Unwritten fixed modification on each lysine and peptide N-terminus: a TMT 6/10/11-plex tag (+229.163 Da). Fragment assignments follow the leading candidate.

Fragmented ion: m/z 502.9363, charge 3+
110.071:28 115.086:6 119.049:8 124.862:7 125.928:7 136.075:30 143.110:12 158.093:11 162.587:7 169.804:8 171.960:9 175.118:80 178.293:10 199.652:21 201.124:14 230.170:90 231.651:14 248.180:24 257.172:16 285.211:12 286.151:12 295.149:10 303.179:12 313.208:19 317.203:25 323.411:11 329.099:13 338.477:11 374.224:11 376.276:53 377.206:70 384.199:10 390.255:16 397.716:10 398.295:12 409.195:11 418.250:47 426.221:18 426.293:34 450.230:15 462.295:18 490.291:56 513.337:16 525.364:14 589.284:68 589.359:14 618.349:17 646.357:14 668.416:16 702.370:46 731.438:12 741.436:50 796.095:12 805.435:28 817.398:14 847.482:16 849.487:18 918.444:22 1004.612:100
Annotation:
ion	m/z
y1	175.118
y3	426.221
y4	589.284
y4^2	295.149
y5	702.370
y6	817.398
y7	918.444
b1	377.206
b2	490.291
b3	589.359
b5	805.435
y1-NH3	158.093
b2-CH4SO	426.293
b3-CH4SO	525.364
b5-CH4SO	741.436
a2	462.295
Imm-H	110.071
Imm-Y	136.075
cleaved tag	230.170
Peptide call: M(ox)IVTDIYNHR (confidence 0.99)
Mods: oxidation on M1 | Elemental formula: C63[13C]4H108N17[15N]O19S | Theoretical neutral mass: 1505.7863 Da | Precursor mass error: +0.5 ppm | Source protein: Ubiquitin carboxyl-terminal hydrolase 15 (USP15, A0A8C0T490) | Species: Canis lupus | Observed mass: 1505.787 Da | Order not fixed by the main ion series: N8-H9

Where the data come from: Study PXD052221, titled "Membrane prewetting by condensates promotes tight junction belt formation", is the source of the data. This one is from Canis lupus familiaris. Experimental condition: strain: MDCK-II. Proteins were cut into peptides with trypsin. Instrument | Orbitrap Fusion Lumos.